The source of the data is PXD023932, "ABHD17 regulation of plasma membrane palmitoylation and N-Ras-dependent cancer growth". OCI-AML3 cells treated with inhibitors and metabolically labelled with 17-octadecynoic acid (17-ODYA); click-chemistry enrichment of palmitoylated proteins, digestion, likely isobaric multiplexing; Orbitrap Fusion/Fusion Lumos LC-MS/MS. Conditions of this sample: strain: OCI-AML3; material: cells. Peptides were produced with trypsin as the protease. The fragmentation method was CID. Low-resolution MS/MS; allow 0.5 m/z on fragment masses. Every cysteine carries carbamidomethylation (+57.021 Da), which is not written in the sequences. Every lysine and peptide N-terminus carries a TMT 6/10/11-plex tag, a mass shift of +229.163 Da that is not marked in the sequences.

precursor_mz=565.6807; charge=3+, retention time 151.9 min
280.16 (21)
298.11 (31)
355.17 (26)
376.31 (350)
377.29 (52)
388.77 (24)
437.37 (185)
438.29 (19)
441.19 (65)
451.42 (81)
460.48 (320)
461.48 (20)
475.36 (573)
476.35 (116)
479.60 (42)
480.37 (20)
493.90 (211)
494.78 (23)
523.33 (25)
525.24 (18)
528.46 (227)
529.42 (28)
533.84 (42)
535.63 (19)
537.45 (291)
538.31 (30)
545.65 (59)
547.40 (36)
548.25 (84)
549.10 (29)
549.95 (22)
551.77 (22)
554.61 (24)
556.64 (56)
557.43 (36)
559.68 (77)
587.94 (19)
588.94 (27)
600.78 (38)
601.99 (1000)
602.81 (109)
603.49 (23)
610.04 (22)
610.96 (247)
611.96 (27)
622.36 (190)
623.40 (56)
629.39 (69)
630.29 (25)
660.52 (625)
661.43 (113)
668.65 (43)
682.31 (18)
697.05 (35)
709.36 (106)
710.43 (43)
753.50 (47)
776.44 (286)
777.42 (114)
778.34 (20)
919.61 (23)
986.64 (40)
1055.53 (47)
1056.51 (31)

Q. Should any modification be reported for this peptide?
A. No modifications to list.

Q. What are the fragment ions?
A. y1 376.31, y1 13C 377.29, b6^2+ 388.77, b7^2+ 437.37, y6-H2O^2+ 451.42, y6^2+ 460.48, y2 475.36, y2 13C 476.35, b8^2+ 493.90, b9-H2O^2+ 528.46, y7^2+ 533.84, b9^2+ 537.45, b10-H2O^2+ 601.99, b10^2+ 610.96, y3 622.36, y3 13C 623.40, b5 629.39, b5 13C 630.29, b11^2+ 660.52, y4 709.36, y4 13C 710.43, b6 776.44, b6 13C 777.42, y6 919.61, b8 986.64

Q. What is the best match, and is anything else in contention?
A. GATGIFPLSFVK (0.99)